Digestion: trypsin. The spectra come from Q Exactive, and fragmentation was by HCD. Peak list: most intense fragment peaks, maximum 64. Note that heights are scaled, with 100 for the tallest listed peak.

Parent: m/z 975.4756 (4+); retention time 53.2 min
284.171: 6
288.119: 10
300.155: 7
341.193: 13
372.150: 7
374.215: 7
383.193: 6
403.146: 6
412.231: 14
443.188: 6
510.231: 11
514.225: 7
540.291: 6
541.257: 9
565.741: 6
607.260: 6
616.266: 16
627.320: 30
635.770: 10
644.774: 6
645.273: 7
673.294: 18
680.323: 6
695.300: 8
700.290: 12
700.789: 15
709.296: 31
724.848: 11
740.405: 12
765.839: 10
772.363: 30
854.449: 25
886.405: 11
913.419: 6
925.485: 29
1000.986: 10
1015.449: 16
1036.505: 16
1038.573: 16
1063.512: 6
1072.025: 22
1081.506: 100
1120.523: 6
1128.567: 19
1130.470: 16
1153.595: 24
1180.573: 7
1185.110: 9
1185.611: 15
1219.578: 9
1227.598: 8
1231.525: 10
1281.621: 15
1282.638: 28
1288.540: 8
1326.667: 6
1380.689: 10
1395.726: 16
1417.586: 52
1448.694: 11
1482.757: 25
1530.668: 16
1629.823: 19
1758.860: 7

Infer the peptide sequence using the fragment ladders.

The neutral mass calculated from the precursor m/z 975.4756 and charge 4+ is 3897.873 Da.

Starting from water plus a proton (19.018), the y series reads from the C-terminus:
y2 284.171: +265.153 = tentatively H + K, order unknown
y3 341.193: +57.022 = G
y4 412.231: +71.038 = A
y5 540.291: +128.060 = Q
y6 627.320: +87.029 = S
y7 740.405: +113.085 = L/I
y8 854.449: +114.044 = N
y9 925.485: +71.036 = A
y10 1038.573: +113.088 = L/I
y11 1153.595: +115.022 = D
y12 1282.638: +129.043 = E
y13 1395.726: +113.088 = L/I
y14 1482.757: +87.031 = S
y15 1629.823: +147.066 = F
y16 1758.860: +129.037 = E
From the final y ion to the whole peptide (MH+): 2140.02 = a stretch that the mass alone does not identify

Reading from the N-terminal end, the b series starts at a proton (1.007):
b? 510.231: +509.224 = a stretch that the mass alone does not identify
b? 673.294: +163.063 = Y
b? 772.363: +99.069 = V
b? 886.405: +114.042 = N
b? 1015.449: +129.044 = E
b? 1130.470: +115.021 = D
b? 1231.525: +101.055 = T
b? 1288.540: +57.015 = G
b? 1417.586: +129.046 = E
b? 1530.668: +113.082 = L/I

The complement of y 1758.860 lies 610.36 from b 1530.668: a stretch that the mass alone does not identify

Together the steps give {509.224}YVNEDTGEL{610.36}EFSLEDLANLSQAG{265.153}, with each open stretch written as its mass. Read L as L or I.

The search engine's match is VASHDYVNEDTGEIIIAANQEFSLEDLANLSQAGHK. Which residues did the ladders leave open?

- VASHD: calculated 509.223, observed 509.224
- IIAANQ: calculated 610.344, observed 610.36
- HK: calculated 265.154, observed 265.153
Peptide mass: 3897.866 Da (calculated).

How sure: 99%
Peak annotations:
b13 1417.586
b13(2+) 709.296
y6 627.320
b7 772.363
y9 925.485
y12 1282.638
y14 1482.757
y8 854.449
y11 1153.595
y20(2+) 1072.025
y21(2+) 1128.567
y15 1629.823
b6 673.294
b14 1530.668
y10 1038.573
b9 1015.449
b10 1130.470
y19(2+) 1036.505
y13 1395.726
b11(2+) 616.266
y22(2+) iso1 1185.611
b13-NH3(2+) 700.789
y4 412.231
y3 341.193
y7 740.405
b13-H2O(2+) 700.290
b8 886.405
b5 510.231
b14(2+) 765.839
b12-H2O(2+) 635.770
b11 1231.525
y18(2+) 1000.986
internal TGE 288.119
y22(2+) 1185.110
b12 1288.540
internal NQE 372.150
y16 1758.860
internal GEI 300.155
b12(2+) iso1 645.273
b12(2+) 644.774
b11-H2O(2+) 607.260
y20-NH3(2+) 1063.512
internal EDTG 403.146
y5 540.291
y2 284.171
b10(2+) 565.741
internal ANQE 443.188